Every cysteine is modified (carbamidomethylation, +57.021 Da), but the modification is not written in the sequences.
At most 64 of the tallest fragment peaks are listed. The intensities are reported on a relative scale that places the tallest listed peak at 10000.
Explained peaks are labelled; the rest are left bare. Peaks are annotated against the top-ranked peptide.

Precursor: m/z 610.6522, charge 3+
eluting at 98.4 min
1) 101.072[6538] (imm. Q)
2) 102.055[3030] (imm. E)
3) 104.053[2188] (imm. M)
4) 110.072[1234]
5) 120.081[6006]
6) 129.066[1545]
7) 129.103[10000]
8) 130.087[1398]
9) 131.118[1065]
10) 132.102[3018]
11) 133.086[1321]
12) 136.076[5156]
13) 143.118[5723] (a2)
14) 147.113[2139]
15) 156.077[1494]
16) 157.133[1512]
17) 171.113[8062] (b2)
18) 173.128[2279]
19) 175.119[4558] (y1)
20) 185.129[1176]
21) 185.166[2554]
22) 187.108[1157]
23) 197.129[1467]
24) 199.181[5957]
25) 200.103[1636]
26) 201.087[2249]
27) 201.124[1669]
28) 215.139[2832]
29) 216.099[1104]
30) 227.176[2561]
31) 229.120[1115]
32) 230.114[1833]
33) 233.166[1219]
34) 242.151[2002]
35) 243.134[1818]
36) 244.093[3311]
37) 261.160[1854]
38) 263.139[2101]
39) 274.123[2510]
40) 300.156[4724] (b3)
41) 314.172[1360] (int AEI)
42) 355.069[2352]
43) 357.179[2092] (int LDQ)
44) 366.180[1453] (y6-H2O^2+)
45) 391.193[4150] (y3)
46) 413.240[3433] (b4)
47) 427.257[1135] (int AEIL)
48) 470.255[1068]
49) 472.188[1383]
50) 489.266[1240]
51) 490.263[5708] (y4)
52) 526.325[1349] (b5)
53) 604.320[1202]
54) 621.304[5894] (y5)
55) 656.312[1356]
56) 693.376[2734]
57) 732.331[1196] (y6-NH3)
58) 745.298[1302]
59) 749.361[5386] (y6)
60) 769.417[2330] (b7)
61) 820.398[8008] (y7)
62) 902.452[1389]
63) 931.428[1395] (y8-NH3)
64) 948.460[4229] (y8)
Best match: VAEILDQLQAQMVSER
Estimated confidence: 0.99
Elemental formula: C77H132N22O27S
Share of listed intensity explained: 47%
Bonds covered: 12 of 15
From protein: SH3 domain-containing protein (Mp_7g18190, A0AAF6C106)
Protein's organism: Marchantia polymorpha
Precursor neutral mass: 1828.935 Da

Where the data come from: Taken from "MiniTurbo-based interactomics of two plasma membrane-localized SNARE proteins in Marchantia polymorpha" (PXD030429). The material is from Marchantia polymorpha. Protein digestion was performed with trypsin. Run on Q Exactive, fragmented with HCD.